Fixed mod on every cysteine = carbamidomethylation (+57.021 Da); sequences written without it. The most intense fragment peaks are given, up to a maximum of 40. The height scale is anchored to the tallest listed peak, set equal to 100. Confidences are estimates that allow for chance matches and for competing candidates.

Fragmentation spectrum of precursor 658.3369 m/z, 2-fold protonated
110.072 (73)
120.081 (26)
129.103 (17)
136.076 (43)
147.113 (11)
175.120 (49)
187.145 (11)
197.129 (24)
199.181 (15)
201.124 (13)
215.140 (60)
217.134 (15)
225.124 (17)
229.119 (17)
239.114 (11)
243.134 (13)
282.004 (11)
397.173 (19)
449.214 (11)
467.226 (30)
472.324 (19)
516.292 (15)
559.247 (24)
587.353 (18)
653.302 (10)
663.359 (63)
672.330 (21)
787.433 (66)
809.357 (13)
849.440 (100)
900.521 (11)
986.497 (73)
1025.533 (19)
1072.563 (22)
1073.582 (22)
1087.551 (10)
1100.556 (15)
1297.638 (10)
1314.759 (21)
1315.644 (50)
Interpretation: S[Formyl]LTHWFNVQR
Confidence in the match: tentative, 45%
Runners-up: [Formyl]-SLTHWFNVQR, tentative, 40%
The fragments leave the site open.
Protein: PRO22 (pro22, A0A8S8ZZ05); Residues: 998-1007; Species: Sordaria macrospora; Precursor neutral mass: 1314.659 Da
Fragment annotation, taking the likeliest candidate:
110.072 imm(H)
120.081 imm(F)
175.120 y1
187.145 int(LT-CO)
197.129 int(LT-H2O)
201.124 a2
215.140 int(LT)
229.119 b2
239.114 int(TH)
449.214 b4-H2O
467.226 b4
516.292 y4
653.302 b5
663.359 y5
849.440 y6
986.497 y7
1087.551 y8

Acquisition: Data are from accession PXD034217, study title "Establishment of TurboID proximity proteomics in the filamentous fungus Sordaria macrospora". Taxonomy: Sordaria macrospora. Experimental condition: material: mycelium; medium: Sordaria Westergaard's medium with 50 nM biotin and 40 mg/L arginine; time: 4 days growth; treatment: biotin boost 10 µM, 30 min; extract: biotin affinity purification (Strep-Tactin). Protease: trypsin. Mass spectrometer used: Q Exactive HF. Peaks come from MaxQuant's processed lists, in which most multiply charged fragments are given as 1+.